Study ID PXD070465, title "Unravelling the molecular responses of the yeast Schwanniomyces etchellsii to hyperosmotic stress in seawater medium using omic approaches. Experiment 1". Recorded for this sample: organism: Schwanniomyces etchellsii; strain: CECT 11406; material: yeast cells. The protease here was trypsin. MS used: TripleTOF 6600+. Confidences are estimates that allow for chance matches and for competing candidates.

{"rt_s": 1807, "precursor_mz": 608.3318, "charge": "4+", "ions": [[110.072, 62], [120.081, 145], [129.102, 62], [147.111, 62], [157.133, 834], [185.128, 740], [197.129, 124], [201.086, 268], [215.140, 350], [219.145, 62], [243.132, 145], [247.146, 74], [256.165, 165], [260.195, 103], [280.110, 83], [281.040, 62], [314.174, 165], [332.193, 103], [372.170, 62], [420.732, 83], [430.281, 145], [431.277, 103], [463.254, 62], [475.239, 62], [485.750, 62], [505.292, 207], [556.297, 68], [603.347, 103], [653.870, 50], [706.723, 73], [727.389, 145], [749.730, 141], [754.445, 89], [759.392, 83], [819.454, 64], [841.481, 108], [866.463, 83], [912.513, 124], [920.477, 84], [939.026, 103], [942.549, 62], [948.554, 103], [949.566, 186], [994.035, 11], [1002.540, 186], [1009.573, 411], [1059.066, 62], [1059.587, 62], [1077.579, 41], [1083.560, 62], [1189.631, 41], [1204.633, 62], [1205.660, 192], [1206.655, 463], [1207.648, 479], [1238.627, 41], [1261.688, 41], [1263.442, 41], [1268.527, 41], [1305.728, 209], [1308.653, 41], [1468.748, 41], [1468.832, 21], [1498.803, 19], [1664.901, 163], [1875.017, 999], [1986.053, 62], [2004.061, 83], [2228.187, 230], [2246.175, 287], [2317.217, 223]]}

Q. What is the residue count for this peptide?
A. A total of 21 residues.

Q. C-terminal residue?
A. Lysine, i.e. K.

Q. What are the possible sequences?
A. LAEIEPIFKENHPASLYAFLK
Conf.: very high, 99%

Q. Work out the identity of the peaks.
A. 110.072 = immonium H, 120.081 = immonium F, 129.102 = y1-H2O, 147.111 = y1, 157.133 = a2, 185.128 = b2, 201.086 = internal-AE, 215.140 = internal-EI-CO, 243.132 = internal-EI, 260.195 = y2, 314.174 = b3, 505.292 = y9 2+, 556.297 = b5, 754.445 = y6, 841.481 = y7, 912.513 = y8, 994.035 = y17-NH3 2+, 1002.540 = y17 2+, 1009.573 = y9, 1059.066 = y18 2+, 1664.901 = y14, 1875.017 = y16, 1986.053 = y17-H2O, 2004.061 = y17, 2228.187 = y19-H2O, 2246.175 = y19, 2317.217 = y20

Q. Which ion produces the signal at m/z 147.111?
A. m/z 147.111 corresponds to y1, i.e. the last residue (K), charge 1+.

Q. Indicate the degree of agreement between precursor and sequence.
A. The error is -0.6 ppm relative to the theoretical m/z of 608.3321.

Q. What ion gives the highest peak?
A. m/z 1875.017 = y16; the last 16 residues (PIFKENHPASLYAFLK), charge 1+.

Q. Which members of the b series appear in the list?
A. b2, b3 and b5.